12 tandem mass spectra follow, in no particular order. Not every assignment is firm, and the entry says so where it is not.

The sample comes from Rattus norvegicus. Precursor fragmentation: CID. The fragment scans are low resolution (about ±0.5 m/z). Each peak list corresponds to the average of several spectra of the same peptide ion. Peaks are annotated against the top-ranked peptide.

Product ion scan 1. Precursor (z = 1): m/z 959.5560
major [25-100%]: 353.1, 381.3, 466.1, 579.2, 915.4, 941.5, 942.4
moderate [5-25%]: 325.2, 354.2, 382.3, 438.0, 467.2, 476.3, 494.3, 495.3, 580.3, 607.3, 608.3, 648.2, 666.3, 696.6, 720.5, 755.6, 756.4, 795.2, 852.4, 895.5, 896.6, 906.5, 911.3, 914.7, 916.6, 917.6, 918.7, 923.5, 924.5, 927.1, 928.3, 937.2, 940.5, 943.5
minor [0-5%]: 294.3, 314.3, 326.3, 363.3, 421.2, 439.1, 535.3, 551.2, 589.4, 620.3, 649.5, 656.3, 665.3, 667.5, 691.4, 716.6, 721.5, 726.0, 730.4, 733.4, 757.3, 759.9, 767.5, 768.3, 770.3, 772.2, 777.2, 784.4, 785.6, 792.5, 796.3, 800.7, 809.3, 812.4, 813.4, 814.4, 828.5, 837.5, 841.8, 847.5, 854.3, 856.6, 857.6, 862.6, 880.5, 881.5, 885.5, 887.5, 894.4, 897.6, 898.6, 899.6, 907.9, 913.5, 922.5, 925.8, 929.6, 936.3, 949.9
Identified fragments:
* 381.3 = y3
* 494.3 = y4
* 607.3 = y5
* 353.1 = b3
* 466.1 = b4
* 579.2 = b5
* 666.3 = b6
* 648.2 = b6-H2O
* 325.2 = a3
* 941.5 = prec-H2O
* 354.2 = b3 isotope
* 382.3 = y3 isotope
* 467.2 = b4 isotope
* 495.3 = y4 isotope
* 580.3 = b5 isotope
* 608.3 = y5 isotope
First choice: Q[-17.0265]QILLSFK
Chance of being right: 0.99
Alternative assignments: -

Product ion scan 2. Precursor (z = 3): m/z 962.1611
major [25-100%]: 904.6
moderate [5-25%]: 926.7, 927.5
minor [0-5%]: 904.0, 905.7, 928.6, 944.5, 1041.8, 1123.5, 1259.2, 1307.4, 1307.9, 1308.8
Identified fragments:
* 1307.4 = y26²⁺
* 904.6 = y27³⁺
* 927.5 = y28-H2O³⁺ or y28-NH3³⁺
First choice: SSPPPSSYPSVENTGGAVAGLPLTDLSRK
Chance of being right: 0.60
Alternative assignments: -

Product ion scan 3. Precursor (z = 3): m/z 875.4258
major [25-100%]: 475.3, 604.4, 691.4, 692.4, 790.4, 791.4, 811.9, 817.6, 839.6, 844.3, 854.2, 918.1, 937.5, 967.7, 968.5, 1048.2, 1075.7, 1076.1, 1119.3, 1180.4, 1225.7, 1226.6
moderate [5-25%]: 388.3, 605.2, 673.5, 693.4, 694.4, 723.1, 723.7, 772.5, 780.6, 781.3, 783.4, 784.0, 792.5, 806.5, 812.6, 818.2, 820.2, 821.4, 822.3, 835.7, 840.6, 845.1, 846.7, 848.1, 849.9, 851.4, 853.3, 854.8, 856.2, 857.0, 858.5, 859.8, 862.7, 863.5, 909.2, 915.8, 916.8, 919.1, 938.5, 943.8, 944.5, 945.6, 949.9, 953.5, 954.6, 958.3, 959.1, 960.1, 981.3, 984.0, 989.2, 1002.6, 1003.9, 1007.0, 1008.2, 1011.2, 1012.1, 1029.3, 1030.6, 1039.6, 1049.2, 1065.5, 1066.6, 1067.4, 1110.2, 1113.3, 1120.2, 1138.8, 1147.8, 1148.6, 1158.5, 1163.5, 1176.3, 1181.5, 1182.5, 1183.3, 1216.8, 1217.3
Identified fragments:
* 388.3 = y4
* 475.3 = y5
* 604.4 = y6
* 691.4 = y7
* 790.4 = y8
* 937.5 = y9
* 1065.5 = y10
* 1048.2 = y18²⁺
* 817.6 = y21³⁺
* 673.5 = b11²⁺
* 723.1 = b12²⁺
* 780.6 = b13²⁺
* 918.1 = b15²⁺
* 967.7 = b16²⁺
* 1011.2 = b17²⁺
* 1075.7 = b18²⁺
* 1119.3 = b19²⁺
* 1147.8 = b20²⁺
* 1176.3 = b21²⁺
* 851.4 = b8-NH3
* 1225.7 = y21²⁺ or b22²⁺
* 692.4 = y7 isotope
* 791.4 = y8 isotope
* 938.5 = y9 isotope
First choice: SSPEEPLKWQYVDQFVSESGGVR
Chance of being right: 0.99
Alternative assignments: -

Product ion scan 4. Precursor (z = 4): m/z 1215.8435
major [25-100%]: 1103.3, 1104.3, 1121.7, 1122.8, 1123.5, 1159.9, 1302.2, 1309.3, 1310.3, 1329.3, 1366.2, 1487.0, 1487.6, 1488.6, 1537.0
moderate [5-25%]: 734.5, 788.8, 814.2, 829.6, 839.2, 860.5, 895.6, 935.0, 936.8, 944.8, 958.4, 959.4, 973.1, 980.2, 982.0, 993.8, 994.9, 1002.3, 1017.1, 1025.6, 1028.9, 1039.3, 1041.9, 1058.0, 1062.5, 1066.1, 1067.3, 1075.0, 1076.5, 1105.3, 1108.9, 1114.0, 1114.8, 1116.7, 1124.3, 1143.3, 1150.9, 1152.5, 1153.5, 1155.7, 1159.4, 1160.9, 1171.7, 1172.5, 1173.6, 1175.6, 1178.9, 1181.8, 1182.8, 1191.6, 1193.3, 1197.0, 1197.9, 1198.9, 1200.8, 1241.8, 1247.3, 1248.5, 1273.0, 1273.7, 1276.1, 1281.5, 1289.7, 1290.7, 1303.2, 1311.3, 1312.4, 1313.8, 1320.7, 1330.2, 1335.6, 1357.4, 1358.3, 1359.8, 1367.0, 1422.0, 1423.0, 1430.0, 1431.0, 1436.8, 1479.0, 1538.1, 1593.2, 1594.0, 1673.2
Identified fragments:
* 734.5 = y6
* 1076.5 = y9
* 1159.9 = y21²⁺
* 1309.3 = y24²⁺
* 1430.0 = y26²⁺
* 1487.0 = y27²⁺
* 1593.2 = y29²⁺
* 958.4 = b9
* 1289.7 = b12
* 895.6 = b17²⁺
* 1066.1 = b20²⁺
* 1122.8 = b21²⁺
* 959.4 = b9 isotope
* 1290.7 = b12 isotope
First choice: YESGDHVAVYPANDSALVNQIGEILGADLDVIMSLNNLDEESNKK
Chance of being right: 0.90
Alternative assignments: -

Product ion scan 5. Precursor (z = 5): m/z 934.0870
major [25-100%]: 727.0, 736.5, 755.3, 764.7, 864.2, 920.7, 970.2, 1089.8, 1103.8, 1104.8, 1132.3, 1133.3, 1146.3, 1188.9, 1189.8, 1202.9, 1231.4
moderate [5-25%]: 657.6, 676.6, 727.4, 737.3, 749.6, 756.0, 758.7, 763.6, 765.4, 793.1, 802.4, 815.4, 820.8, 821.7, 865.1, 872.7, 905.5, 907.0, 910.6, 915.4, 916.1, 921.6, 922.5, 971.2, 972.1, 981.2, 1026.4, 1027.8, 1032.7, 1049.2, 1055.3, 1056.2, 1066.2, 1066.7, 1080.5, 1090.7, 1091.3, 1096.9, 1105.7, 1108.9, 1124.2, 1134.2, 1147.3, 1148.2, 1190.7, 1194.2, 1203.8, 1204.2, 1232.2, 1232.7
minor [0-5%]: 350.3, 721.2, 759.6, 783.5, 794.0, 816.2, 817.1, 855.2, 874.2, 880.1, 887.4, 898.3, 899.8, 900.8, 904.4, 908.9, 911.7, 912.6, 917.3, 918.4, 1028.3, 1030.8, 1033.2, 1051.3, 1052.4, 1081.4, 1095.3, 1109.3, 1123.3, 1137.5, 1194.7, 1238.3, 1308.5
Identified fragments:
* 920.7 = y15²⁺
* 970.2 = y16²⁺
* 1103.8 = y19²⁺
* 1132.3 = y20²⁺
* 755.3 = y20³⁺
* 1188.9 = y21²⁺
* 793.1 = y21³⁺
* 350.3 = b3
* 1089.8 = b19²⁺
* 1146.3 = b20²⁺
* 764.7 = b20³⁺
* 1202.9 = b21²⁺
* 1231.4 = b22²⁺
* 763.6 = y6 or y12²⁺
* 1080.5 = b30³⁺ or b19-H2O²⁺
First choice: VHIISFKDPNPMHIDATFNIIGPGLVLSNPDRPC[+57.0215]HQIDLFK
Chance of being right: 0.98
Alternative assignments: -

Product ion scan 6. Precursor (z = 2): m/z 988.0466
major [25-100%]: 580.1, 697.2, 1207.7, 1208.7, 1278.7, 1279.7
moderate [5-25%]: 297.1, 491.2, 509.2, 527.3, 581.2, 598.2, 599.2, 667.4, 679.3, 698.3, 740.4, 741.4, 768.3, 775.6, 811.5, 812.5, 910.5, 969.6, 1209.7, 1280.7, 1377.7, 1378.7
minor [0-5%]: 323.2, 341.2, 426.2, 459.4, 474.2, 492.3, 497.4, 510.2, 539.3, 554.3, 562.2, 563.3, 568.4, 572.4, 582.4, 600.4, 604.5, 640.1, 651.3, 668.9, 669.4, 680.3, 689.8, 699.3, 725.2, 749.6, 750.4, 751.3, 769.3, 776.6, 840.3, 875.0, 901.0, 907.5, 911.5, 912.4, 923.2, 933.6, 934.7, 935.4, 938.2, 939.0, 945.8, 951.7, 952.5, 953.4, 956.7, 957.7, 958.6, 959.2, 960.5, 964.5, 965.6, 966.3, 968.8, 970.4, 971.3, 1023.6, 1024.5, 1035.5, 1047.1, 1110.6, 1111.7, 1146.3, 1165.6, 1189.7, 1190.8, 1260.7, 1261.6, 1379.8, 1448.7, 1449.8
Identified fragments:
* 740.4 = y7
* 811.5 = y8
* 910.5 = y9
* 1023.6 = y10
* 1110.6 = y11
* 1207.7 = y12
* 1278.7 = y13
* 1377.7 = y14
* 775.6 = y16²⁺
* 297.1 = b3
* 426.2 = b4
* 527.3 = b5
* 598.2 = b6
* 697.2 = b7
* 768.3 = b8
* 1189.7 = y12-H2O
* 509.2 = b5-H2O
* 580.1 = b6-H2O
* 679.3 = b7-H2O
* 750.4 = b8-H2O
* 935.4 = b10-NH3
* 599.2 = b6 isotope
* 698.3 = b7 isotope
* 741.4 = y7 isotope
* 769.3 = b8 isotope
* 812.5 = y8 isotope
* 911.5 = y9 isotope
* 1024.5 = y10 isotope
* 1111.7 = y11 isotope
* 1190.8 = y12-H2O isotope
* 1208.7 = y12 isotope
* 1279.7 = y13 isotope
* 1378.7 = y14 isotope
First choice: Q[-17.0265]GQETAVAPSLVAPALSKPK
Chance of being right: 0.99
Alternative assignments: -

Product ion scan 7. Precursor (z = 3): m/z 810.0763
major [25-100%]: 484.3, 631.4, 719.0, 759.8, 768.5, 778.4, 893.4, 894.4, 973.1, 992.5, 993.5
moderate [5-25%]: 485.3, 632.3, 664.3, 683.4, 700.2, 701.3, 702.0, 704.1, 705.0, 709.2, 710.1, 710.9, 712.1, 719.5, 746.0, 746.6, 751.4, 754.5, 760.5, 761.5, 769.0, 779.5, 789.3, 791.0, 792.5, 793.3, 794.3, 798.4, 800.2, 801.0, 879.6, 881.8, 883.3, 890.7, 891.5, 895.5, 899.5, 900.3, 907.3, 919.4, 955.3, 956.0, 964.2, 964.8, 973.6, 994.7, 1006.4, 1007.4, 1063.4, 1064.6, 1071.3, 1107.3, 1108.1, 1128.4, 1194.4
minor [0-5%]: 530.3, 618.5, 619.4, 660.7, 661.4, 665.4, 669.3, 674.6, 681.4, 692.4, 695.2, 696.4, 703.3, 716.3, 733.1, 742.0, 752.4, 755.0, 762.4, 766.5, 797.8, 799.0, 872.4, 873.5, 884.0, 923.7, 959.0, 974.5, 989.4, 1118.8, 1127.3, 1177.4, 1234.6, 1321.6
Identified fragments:
* 484.3 = y4
* 631.4 = y5
* 778.4 = y6
* 893.4 = y7
* 992.5 = y8
* 1234.6 = y11
* 1321.6 = y12
* 661.4 = y12²⁺
* 712.1 = y13²⁺
* 664.3 = b6
* 793.3 = b7
* 907.3 = b8
* 1006.4 = b9
* 719.0 = b14²⁺
* 768.5 = b15²⁺
* 899.5 = b17²⁺
* 973.1 = b18²⁺
* 989.4 = b9-NH3
* 759.8 = b15-H2O²⁺ or b15-NH3²⁺
* 1063.4 = y19²⁺ or y9
* 485.3 = y4 isotope
* 632.3 = y5 isotope
* 665.4 = b6 isotope
* 779.5 = y6 isotope
* 794.3 = b7 isotope
* 894.4 = y7 isotope
* 993.5 = y8 isotope
* 1007.4 = b9 isotope
First choice: SSKDFVENVTSGNAVDFFPVLR
Chance of being right: 0.99
Alternative assignments: -

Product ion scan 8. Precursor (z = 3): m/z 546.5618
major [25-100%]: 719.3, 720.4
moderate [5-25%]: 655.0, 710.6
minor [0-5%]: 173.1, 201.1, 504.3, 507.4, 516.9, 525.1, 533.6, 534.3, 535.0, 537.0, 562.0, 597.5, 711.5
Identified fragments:
* 504.3 = y8²⁺
* 597.5 = y10²⁺
* 655.0 = y11²⁺
* 719.3 = y12²⁺
* 201.1 = b2
* 710.6 = y12-H2O²⁺
* 173.1 = a2
First choice: TVEDADMDREDGER
Chance of being right: 0.90
Alternative assignments: -

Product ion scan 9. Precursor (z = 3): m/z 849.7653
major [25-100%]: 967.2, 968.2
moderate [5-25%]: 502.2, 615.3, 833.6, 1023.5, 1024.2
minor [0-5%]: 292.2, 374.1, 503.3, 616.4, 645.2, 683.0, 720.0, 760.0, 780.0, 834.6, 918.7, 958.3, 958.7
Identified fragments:
* 833.6 = y14²⁺
* 918.7 = y16²⁺
* 967.2 = y17²⁺
* 1023.5 = y18²⁺
* 374.1 = b3
* 502.2 = b4
* 615.3 = b5
* 503.3 = b4 isotope
* 616.4 = b5 isotope
First choice: Q[-17.0265]VYQLPGLFC[+57.0215]YAQHIASIDGKR
Chance of being right: 0.90
Alternative assignments: -

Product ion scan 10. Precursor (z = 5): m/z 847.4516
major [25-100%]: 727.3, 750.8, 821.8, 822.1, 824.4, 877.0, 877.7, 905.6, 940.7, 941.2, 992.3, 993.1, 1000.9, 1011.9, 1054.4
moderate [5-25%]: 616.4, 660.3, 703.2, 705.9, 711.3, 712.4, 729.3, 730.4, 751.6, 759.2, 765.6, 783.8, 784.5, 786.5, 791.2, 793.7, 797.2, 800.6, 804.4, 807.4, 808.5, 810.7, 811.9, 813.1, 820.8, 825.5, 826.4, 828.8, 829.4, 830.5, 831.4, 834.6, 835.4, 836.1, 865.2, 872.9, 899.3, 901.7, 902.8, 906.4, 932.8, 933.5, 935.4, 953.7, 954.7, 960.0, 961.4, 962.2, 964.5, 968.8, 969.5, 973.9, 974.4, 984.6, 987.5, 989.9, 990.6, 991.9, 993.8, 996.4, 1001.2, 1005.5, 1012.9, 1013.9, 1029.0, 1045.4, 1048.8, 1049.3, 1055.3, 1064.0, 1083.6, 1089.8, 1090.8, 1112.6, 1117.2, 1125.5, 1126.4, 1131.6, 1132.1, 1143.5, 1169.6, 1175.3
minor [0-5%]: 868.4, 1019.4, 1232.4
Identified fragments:
* 786.5 = y7
* 1000.9 = y9
* 1089.8 = y20²⁺
* 750.8 = y21³⁺
* 822.1 = y23³⁺
* 940.7 = y26³⁺
* 1011.9 = y29³⁺
* 616.4 = b6
* 729.3 = b7
* 993.1 = b20²⁺
* 969.5 = b10-NH3
* 1054.4 = y30³⁺ or y19²⁺
* 730.4 = b7 isotope
First choice: SFQGPVLIGSSQGGVNIEDVAAENPEAIVKEPVDIIEGVKK
Chance of being right: 0.99
Alternative assignments: -

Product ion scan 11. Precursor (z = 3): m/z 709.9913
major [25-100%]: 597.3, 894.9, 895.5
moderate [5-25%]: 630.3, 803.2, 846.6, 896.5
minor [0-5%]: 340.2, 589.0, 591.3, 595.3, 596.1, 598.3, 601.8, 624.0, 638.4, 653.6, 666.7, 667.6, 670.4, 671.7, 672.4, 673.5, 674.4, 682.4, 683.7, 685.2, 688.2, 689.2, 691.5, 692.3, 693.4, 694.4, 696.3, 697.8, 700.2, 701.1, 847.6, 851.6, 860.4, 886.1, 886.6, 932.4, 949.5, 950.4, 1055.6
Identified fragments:
* 589.0 = y9²⁺
* 653.6 = y10²⁺
* 803.2 = y12²⁺
* 846.6 = y13²⁺
* 894.9 = y14²⁺
* 597.3 = y14³⁺
* 630.3 = y15³⁺
* 692.3 = b6-H2O
First choice: Q[-17.0265]EVPSWLENMAFEHHYK
Chance of being right: 0.90
Alternative assignments: -

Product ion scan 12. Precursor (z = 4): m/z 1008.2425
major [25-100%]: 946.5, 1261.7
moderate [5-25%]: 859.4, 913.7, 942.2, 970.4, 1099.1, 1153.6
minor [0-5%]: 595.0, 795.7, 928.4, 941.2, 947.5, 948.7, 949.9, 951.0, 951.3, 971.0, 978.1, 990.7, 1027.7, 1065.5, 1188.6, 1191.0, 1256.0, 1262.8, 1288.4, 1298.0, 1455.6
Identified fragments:
* 1188.6 = y10
* 1288.4 = y23²⁺
* 859.4 = y23³⁺
* 913.7 = y24³⁺
* 951.3 = y25³⁺
* 970.4 = y26³⁺
* 1065.5 = y29³⁺
* 1099.1 = y30³⁺
* 1153.6 = y31³⁺
* 1261.7 = y34³⁺
First choice: TFPNLYTLATGLYPESHGIVGNSMYDPVFDASFHLR
Chance of being right: 0.90
Alternative assignments: -